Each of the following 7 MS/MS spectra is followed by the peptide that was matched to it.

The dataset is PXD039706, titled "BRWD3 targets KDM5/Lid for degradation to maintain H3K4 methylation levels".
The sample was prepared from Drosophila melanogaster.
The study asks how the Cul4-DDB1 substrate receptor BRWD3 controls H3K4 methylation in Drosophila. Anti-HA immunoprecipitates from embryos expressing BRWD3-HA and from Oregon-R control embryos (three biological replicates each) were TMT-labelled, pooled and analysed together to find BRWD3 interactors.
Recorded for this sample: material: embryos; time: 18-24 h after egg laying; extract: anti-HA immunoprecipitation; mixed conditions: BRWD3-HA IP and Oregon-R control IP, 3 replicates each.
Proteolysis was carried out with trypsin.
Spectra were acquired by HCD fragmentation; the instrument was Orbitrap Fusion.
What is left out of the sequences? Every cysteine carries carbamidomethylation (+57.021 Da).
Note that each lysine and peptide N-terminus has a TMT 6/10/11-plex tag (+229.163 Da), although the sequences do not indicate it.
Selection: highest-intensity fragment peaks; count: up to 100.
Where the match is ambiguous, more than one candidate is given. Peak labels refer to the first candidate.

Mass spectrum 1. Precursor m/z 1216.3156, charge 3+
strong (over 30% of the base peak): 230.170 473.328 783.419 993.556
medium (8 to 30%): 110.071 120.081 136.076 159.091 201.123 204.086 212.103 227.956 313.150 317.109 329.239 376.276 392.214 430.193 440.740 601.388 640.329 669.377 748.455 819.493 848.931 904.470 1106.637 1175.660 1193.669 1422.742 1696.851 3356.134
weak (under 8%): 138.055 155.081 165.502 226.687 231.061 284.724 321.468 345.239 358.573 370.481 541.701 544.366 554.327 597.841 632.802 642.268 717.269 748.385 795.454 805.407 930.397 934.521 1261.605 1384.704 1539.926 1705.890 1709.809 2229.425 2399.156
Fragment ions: 120.081 -> F immonium; 155.081 -> internal GP; 201.123 -> internal LS; 212.103 -> internal NP; 230.170 -> whole tag; 313.150 -> internal GPGT; 317.109 -> internal SGGD; 329.239 -> b1+; 376.276 -> y1+; 473.328 -> y2+; 544.366 -> y3+; 601.388 -> y4+; 669.377 -> b5+; 748.455 -> y5+; 783.419 -> b6+; 819.493 -> y6+; 934.521 -> y7+; 993.556 -> b8+; 1106.637 -> b9+; 1175.660 -> b10-H2O+; 1193.669 -> b10+; 1422.742 -> b13+; 1705.890 -> b16-H2O+
Peptide call: VGGPENPLLSGGDLSTIIGPGTGSASFDAFGAPK isolated at M+2
How sure: strong, 90%

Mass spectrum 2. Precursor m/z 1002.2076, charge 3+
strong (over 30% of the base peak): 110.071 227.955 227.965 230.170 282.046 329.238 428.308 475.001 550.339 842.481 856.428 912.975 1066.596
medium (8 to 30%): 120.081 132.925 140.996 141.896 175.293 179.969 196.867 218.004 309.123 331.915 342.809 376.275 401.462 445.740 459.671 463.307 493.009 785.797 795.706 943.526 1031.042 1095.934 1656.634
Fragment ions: 110.071 -> H immonium; 120.081 -> F immonium; 230.170 -> whole tag; 329.238 -> b1+; 376.275 -> y1+; 428.308 -> b2+; 463.307 -> y2+; 550.339 -> y3+; 842.481 -> b6+; 856.428 -> b15++; 912.975 -> b16++; 943.526 -> b7+; 1031.042 -> y18++; 1066.596 -> y8+
Peptide call: VVLGEDTPGFSGHGEIISTQTVSSK isolated at M+1
How sure: strong, 90%

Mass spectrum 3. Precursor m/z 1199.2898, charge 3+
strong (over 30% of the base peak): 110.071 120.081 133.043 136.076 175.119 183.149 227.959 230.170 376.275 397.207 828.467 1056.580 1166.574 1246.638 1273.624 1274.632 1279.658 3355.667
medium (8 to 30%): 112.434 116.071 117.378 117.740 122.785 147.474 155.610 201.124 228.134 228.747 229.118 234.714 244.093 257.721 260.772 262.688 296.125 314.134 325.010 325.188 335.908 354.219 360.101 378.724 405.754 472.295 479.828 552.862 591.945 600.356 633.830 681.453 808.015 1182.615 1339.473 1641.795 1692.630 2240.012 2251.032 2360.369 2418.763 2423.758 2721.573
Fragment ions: 110.071 -> H immonium; 120.081 -> F immonium; 133.043 -> C(cam) immonium; 175.119 -> y1+; 230.170 -> whole tag; 397.207 -> internal PIAD; 472.295 -> b2+; 600.356 -> b3+; 828.467 -> b5+; 1056.580 -> b7+; 1166.574 -> y10+; 1273.624 -> b9+; 1274.632 -> b9+ 13C; 1279.658 -> y11+
Peptide call: IEQLDLDGCPIADLGLDFVLPGHANIELCR isolated at M+3
How sure: strong, 90%

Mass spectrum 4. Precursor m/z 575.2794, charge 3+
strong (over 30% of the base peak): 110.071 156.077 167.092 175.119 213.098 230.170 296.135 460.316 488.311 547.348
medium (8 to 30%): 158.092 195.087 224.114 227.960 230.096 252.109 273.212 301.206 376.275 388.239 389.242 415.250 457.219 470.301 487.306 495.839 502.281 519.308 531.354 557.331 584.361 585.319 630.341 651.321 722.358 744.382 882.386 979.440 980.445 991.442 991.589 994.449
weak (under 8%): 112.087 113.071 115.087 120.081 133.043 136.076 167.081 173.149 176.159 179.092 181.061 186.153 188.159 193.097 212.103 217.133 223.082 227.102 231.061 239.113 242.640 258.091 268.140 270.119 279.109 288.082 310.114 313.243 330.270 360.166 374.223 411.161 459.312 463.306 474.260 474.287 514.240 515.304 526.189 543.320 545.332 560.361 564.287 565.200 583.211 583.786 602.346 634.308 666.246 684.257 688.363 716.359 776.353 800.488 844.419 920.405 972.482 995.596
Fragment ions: 112.087 -> R-NH3 immonium; 120.081 -> F immonium; 133.043 -> C(cam) immonium; 158.092 -> y1-NH3+; 175.119 -> y1+; 230.170 -> whole tag; 273.212 -> a1+; 301.206 -> b1+; 415.250 -> b2+; 474.287 -> a3+; 502.281 -> b3+; 564.287 -> y4+; 602.346 -> a4+; 630.341 -> b4+; 651.321 -> y5+; 722.358 -> y6+; 744.382 -> b5+; 882.386 -> y7+; 979.440 -> y8+; 980.445 -> y8+ 13C
Peptide call: ANSQNPCASNQFR isolated at M+1
How sure: strong, 90%

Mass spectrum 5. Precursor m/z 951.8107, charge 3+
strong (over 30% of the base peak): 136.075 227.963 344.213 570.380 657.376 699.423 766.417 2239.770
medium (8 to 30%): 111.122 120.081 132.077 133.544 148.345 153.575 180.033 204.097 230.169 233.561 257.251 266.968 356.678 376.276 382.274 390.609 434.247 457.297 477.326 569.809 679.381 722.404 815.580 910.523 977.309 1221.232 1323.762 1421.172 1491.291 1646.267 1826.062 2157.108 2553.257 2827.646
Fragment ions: 120.081 -> F immonium; 136.075 -> Y immonium; 230.169 -> whole tag; 344.213 -> b1+; 376.276 -> y1+; 457.297 -> b2+; 477.326 -> y2+; 570.380 -> b3+; 679.381 -> y4+; 699.423 -> b4+; 766.417 -> y5+; 910.523 -> b6+
Peptide call: NLIEPNFSGGYNQTTGYSSDTK isolated at M+2
How sure: strong, 85%
Alternatives: another sequence or form, very weak, 15%

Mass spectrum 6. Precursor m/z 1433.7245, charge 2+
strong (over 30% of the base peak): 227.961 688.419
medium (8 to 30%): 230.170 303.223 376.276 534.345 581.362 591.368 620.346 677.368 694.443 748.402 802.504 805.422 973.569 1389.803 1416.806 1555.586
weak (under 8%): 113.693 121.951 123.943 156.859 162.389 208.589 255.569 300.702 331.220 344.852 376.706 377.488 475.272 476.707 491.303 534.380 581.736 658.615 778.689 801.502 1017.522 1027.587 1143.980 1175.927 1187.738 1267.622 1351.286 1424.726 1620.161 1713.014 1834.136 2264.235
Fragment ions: 230.170 -> whole tag; 303.223 -> a1+; 331.220 -> b1+; 376.276 -> y1+; 491.303 -> a3+; 534.345 -> y3+; 591.368 -> y4+; 620.346 -> b4+; 677.368 -> b5+; 688.419 -> y5+; 748.402 -> b6+; 801.502 -> y6+; 802.504 -> y6+ 13C; 805.422 -> b7+; 1267.622 -> y25++
Peptide call: TSTTGAGPGGYSYSSTTSGNLPGGTK isolated at M+2
How sure: strong, 90%

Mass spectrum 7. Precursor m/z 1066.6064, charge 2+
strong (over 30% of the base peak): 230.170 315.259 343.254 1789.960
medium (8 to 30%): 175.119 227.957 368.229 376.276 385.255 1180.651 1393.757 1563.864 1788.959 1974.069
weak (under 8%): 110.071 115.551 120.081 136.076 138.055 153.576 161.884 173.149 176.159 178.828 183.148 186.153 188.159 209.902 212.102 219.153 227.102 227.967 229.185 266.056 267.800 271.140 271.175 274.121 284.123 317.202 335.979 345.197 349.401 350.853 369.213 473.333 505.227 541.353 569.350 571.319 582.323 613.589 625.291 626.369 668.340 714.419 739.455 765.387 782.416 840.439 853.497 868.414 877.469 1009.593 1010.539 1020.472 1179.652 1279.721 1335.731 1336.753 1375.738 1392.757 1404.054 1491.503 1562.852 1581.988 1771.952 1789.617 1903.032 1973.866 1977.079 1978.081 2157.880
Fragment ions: 175.119 -> y1+; 230.170 -> whole tag; 271.140 -> internal GGVG; 271.175 -> y2-NH3+; 284.123 -> internal PEG; 315.259 -> a1+; 343.254 -> b1+; 368.229 -> y3-NH3+; 385.255 -> y3+; 541.353 -> a3+; 569.350 -> b3+; 571.319 -> y5+; 626.369 -> b4+; 668.340 -> y6-NH3+; 739.455 -> b5+; 765.387 -> y7-NH3+; 782.416 -> y7+; 853.497 -> b7+; 1009.593 -> b9+; 1179.652 -> y12+; 1180.651 -> y12+ 13C; 1335.731 -> y14+; 1375.738 -> y15-NH3+; 1392.757 -> y15+; 1393.757 -> y15+ 13C; 1562.852 -> y17+; 1563.864 -> y17+ 13C; 1788.959 -> y19+; 1789.960 -> y19+ 13C
Peptide call: LPEGLGGVGIGLGPNGEPLR isolated at M+1
How sure: very strong, 99%